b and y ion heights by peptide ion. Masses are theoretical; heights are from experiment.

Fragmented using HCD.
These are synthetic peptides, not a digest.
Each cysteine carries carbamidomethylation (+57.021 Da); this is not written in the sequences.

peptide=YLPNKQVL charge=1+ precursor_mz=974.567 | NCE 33
mz 132.102 intens 37 y(1)
mz 277.155 intens 139 b(2)
mz 359.229 intens 48 y(3)
mz 487.324 intens 291 y(4)
mz 601.367 intens 52 y(5)
mz 616.345 intens 52 b(5)
mz 698.420 intens 999 y(6)
mz 744.404 intens 509 b(6)
mz 811.504 intens 45 y(7)
mz 843.472 intens 283 b(7)

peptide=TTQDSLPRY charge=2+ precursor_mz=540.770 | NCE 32
mz 182.081 intens 60 y(1)
mz 203.103 intens 290 b(2)
mz 274.663 intens 7 y(4)++
mz 331.161 intens 11 b(3)
mz 338.182 intens 56 y(2)
mz 435.235 intens 999 y(3)
mz 439.722 intens 47 y(7)++
mz 446.188 intens 32 b(4)
mz 450.233 intens 11 b(8)++
mz 490.246 intens 22 y(8)++
mz 533.220 intens 10 b(5)
mz 548.319 intens 206 y(4)
mz 635.351 intens 762 y(5)
mz 750.378 intens 929 y(6)
mz 878.437 intens 846 y(7)
mz 979.484 intens 59 y(8)

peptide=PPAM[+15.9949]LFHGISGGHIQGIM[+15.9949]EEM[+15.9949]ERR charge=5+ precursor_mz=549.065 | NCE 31
mz 166.114 intens 869 y(2)++
mz 175.119 intens 466 y(1)
mz 195.113 intens 173 b(2)
mz 203.104 intens 88 y(4)+++
mz 304.153 intens 186 y(4)++
mz 331.220 intens 115 y(2)
mz 368.674 intens 316 y(5)++
mz 405.702 intens 624 b(7)++
mz 413.185 intens 219 b(4)
mz 433.195 intens 106 y(6)++
mz 434.213 intens 738 b(8)++
mz 440.217 intens 637 b(13)+++
mz 475.227 intens 107 y(11)+++
mz 490.755 intens 312 b(9)++
mz 520.598 intens 207 b(15)+++
mz 526.269 intens 572 b(5)
mz 534.271 intens 143 b(10)++
mz 539.605 intens 236 b(16)+++
mz 558.928 intens 242 y(14)+++
mz 562.781 intens 135 b(11)++
mz 587.938 intens 592 y(15)+++
mz 591.292 intens 768 b(12)++
mz 607.298 intens 120 y(4)
mz 626.311 intens 380 b(18)+++
mz 644.640 intens 662 y(17)+++
mz 655.795 intens 898 y(10)++
mz 659.822 intens 999 b(13)++
mz 669.326 intens 560 b(19)+++
mz 673.338 intens 734 b(6)
mz 690.327 intens 375 y(18)+++
mz 712.337 intens 531 y(11)++
mz 712.340 intens 531 b(20)+++
mz 716.364 intens 136 b(14)++
mz 881.404 intens 293 y(15)++
mz 1181.577 intens 101 b(12)

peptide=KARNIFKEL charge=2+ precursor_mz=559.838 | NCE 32
mz 132.102 intens 105 y(1)
mz 261.145 intens 75 y(2)
mz 365.722 intens 55 b(6)++
mz 389.239 intens 158 y(3)
mz 429.769 intens 491 b(7)++
mz 470.283 intens 45 b(4)
mz 494.290 intens 999 b(8)++
mz 583.367 intens 139 b(5)
mz 730.436 intens 735 b(6)
mz 858.531 intens 534 b(7)
mz 990.573 intens 81 y(8)

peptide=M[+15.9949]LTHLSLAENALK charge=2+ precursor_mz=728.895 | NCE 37
mz 147.113 intens 833 y(1)
mz 260.197 intens 521 y(2)
mz 261.127 intens 639 b(2)
mz 331.234 intens 246 y(3)
mz 350.178 intens 24 b(6)++
mz 362.174 intens 358 b(3)
mz 406.720 intens 78 b(7)++
mz 442.239 intens 120 b(8)++
mz 445.277 intens 383 y(4)
mz 499.233 intens 480 b(4)
mz 506.760 intens 82 b(9)++
mz 548.311 intens 632 y(10)++
mz 563.782 intens 27 b(10)++
mz 574.320 intens 215 y(5)
mz 598.835 intens 99 y(11)++
mz 599.300 intens 93 b(11)++
mz 612.317 intens 345 b(5)
mz 645.357 intens 325 y(6)
mz 655.377 intens 31 y(12)++
mz 699.349 intens 441 b(6)
mz 758.441 intens 234 y(7)
mz 812.433 intens 307 b(7)
mz 845.473 intens 999 y(8)
mz 883.471 intens 496 b(8)
mz 958.557 intens 698 y(9)
mz 1012.513 intens 460 b(9)
mz 1095.616 intens 312 y(10)
mz 1126.556 intens 226 b(10)
mz 1196.663 intens 170 y(11)
mz 1197.593 intens 148 b(11)

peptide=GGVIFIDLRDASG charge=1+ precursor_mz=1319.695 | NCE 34
mz 214.119 intens 97 b(3)
mz 327.203 intens 117 b(4)
mz 474.271 intens 123 b(5)
mz 505.237 intens 50 y(5)
mz 587.355 intens 26 b(6)
mz 618.321 intens 999 y(6)
mz 702.382 intens 30 b(7)
mz 733.348 intens 39 y(7)
mz 815.466 intens 7 b(8)
mz 846.432 intens 8 y(8)
mz 971.567 intens 53 b(9)
mz 993.500 intens 19 y(9)
mz 1086.594 intens 78 b(10)
mz 1106.584 intens 12 y(10)
mz 1157.631 intens 12 b(11)
mz 1244.663 intens 8 b(12)
mz 1262.674 intens 32 y(12)

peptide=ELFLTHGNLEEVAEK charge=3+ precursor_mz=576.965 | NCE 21
mz 147.113 intens 23 y(1)
mz 243.134 intens 150 b(2)
mz 276.155 intens 23 y(2)
mz 288.155 intens 16 y(5)++
mz 347.193 intens 63 y(3)
mz 352.677 intens 27 y(6)++
mz 390.202 intens 19 b(3)
mz 409.219 intens 65 y(7)++
mz 446.261 intens 81 y(4)
mz 456.732 intens 26 b(8)++
mz 466.240 intens 4 y(8)++
mz 494.751 intens 5 y(9)++
mz 503.286 intens 4 b(4)
mz 513.274 intens 7 b(9)++
mz 563.280 intens 130 y(10)++
mz 575.304 intens 295 y(5)
mz 577.796 intens 5 b(10)++
mz 613.804 intens 999 y(11)++
mz 642.317 intens 4 b(11)++
mz 670.346 intens 719 y(12)++
mz 704.346 intens 231 y(6)
mz 743.880 intens 926 y(13)++
mz 800.422 intens 33 y(14)++
mz 817.430 intens 46 y(7)
mz 912.457 intens 7 b(8)
mz 931.473 intens 4 y(8)
mz 988.495 intens 27 y(9)
mz 1025.542 intens 3 b(9)

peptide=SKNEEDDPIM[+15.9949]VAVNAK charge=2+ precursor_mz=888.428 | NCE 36
mz 147.113 intens 379 y(1)
mz 216.134 intens 798 b(2)
mz 218.150 intens 489 y(2)
mz 330.177 intens 408 b(3)
mz 332.193 intens 999 y(3)
mz 431.261 intens 564 y(4)
mz 459.220 intens 249 b(4)
mz 502.298 intens 866 y(5)
mz 588.248 intens 547 b(10)++
mz 588.262 intens 547 b(5)
mz 601.367 intens 364 y(6)
mz 637.782 intens 57 b(11)++
mz 673.301 intens 34 b(12)++
mz 703.289 intens 211 b(6)
mz 748.402 intens 266 y(7)
mz 818.316 intens 502 b(7)
mz 915.369 intens 37 b(8)
mz 958.539 intens 444 y(9)
mz 1028.453 intens 221 b(9)
mz 1073.566 intens 118 y(10)
mz 1175.489 intens 138 b(10)
mz 1188.593 intens 36 y(11)

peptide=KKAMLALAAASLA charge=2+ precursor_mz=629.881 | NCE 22
mz 290.171 intens 202 y(3)
mz 485.299 intens 999 b(10)++
mz 572.359 intens 185 b(5)
mz 585.357 intens 788 b(12)++
mz 687.404 intens 290 y(8)
mz 800.488 intens 198 y(9)
mz 969.591 intens 480 b(10)

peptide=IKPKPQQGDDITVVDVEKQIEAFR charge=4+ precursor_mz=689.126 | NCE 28
mz 175.119 intens 11 y(1)
mz 242.186 intens 206 b(2)
mz 322.187 intens 5 y(2)
mz 382.208 intens 6 y(6)++
mz 393.224 intens 22 y(3)
mz 410.756 intens 5 b(7)++
mz 439.266 intens 3 b(8)++
mz 445.242 intens 2 y(11)+++
mz 446.256 intens 20 y(7)++
mz 467.334 intens 3 b(4)
mz 496.780 intens 9 b(9)++
mz 507.287 intens 1 b(14)+++
mz 510.777 intens 9 y(8)++
mz 522.267 intens 18 y(4)
mz 554.293 intens 17 b(10)++
mz 560.311 intens 29 y(9)++
mz 610.835 intens 15 b(11)++
mz 617.825 intens 22 y(10)++
mz 626.327 intens 1 y(16)+++
mz 635.351 intens 18 y(5)
mz 645.334 intens 2 y(17)+++
mz 661.359 intens 62 b(12)++
mz 667.359 intens 46 y(11)++
mz 688.020 intens 2 y(18)+++
mz 692.445 intens 3 b(6)
mz 707.051 intens 2 b(19)+++
mz 710.893 intens 12 b(13)++
mz 716.893 intens 32 y(12)++
mz 730.706 intens 3 y(19)+++
mz 760.428 intens 5 b(14)++
mz 763.057 intens 241 y(20)+++
mz 767.417 intens 72 y(13)++
mz 805.755 intens 26 y(21)+++
mz 817.941 intens 10 b(15)++
mz 823.959 intens 15 y(14)++
mz 838.106 intens 999 y(22)+++
mz 880.805 intens 22 y(23)+++
mz 881.473 intens 44 y(15)++
mz 891.505 intens 13 y(7)
mz 931.997 intens 4 b(17)++
mz 938.986 intens 8 y(16)++
mz 967.497 intens 24 y(17)++
mz 996.044 intens 4 b(18)++
mz 1020.547 intens 10 y(8)
mz 1031.526 intens 12 y(18)++
mz 1095.556 intens 3 y(19)++
mz 1107.579 intens 3 b(10)
mz 1119.616 intens 4 y(9)
mz 1144.082 intens 91 y(20)++
mz 1234.643 intens 9 y(10)
mz 1333.711 intens 6 y(11)

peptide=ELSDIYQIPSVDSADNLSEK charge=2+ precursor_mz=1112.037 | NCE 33
mz 147.113 intens 48 y(1)
mz 243.134 intens 635 b(2)
mz 276.155 intens 31 y(2)
mz 330.166 intens 34 b(3)
mz 363.187 intens 157 y(3)
mz 445.193 intens 177 b(4)
mz 476.271 intens 71 y(4)
mz 558.277 intens 466 b(5)
mz 590.314 intens 251 y(5)
mz 631.299 intens 21 y(12)++
mz 705.341 intens 153 y(6)
mz 721.340 intens 127 b(6)
mz 776.378 intens 70 y(7)
mz 849.399 intens 41 b(7)
mz 863.411 intens 249 y(8)
mz 962.483 intens 31 b(8)
mz 978.437 intens 169 y(9)
mz 1077.506 intens 52 y(10)
mz 1164.538 intens 58 y(11)
mz 1261.591 intens 999 y(12)
mz 1665.797 intens 23 y(15)

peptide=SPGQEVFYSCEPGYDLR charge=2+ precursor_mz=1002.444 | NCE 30
mz 175.119 intens 133 y(1)
mz 185.092 intens 148 b(2)
mz 242.114 intens 94 b(3)
mz 288.203 intens 999 y(2)
mz 370.172 intens 364 b(4)
mz 403.230 intens 116 y(3)
mz 499.215 intens 429 b(5)
mz 566.293 intens 29 y(4)
mz 598.283 intens 358 b(6)
mz 623.315 intens 56 y(5)
mz 703.806 intens 7 y(11)++
mz 720.367 intens 943 y(6)
mz 745.352 intens 153 b(7)
mz 849.410 intens 157 y(7)
mz 881.891 intens 11 y(14)++
mz 908.415 intens 91 b(8)
mz 910.401 intens 9 y(15)++
mz 958.928 intens 106 y(16)++
mz 995.447 intens 28 b(9)
mz 1009.441 intens 243 y(8)
mz 1096.473 intens 771 y(9)
mz 1155.478 intens 18 b(10)
mz 1259.536 intens 727 y(10)
mz 1284.520 intens 57 b(11)
mz 1406.604 intens 971 y(11)
mz 1505.673 intens 383 y(12)
mz 1634.716 intens 225 y(13)
mz 1716.685 intens 11 b(15)
mz 1762.774 intens 13 y(14)
mz 1819.796 intens 82 y(15)

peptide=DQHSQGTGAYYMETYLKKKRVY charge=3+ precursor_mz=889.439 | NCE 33
mz 182.081 intens 238 y(1)
mz 244.093 intens 185 b(2)
mz 327.136 intens 430 b(6)++
mz 381.152 intens 979 b(3)
mz 406.170 intens 106 b(8)++
mz 411.271 intens 158 y(6)++
mz 437.251 intens 390 y(3)
mz 468.184 intens 321 b(4)
mz 549.345 intens 107 y(8)++
mz 565.346 intens 634 y(4)
mz 596.242 intens 190 b(5)
mz 693.441 intens 999 y(5)
mz 729.911 intens 80 y(11)++
mz 754.311 intens 102 b(7)
mz 811.333 intens 187 b(8)
mz 821.536 intens 956 y(6)
mz 882.370 intens 511 b(9)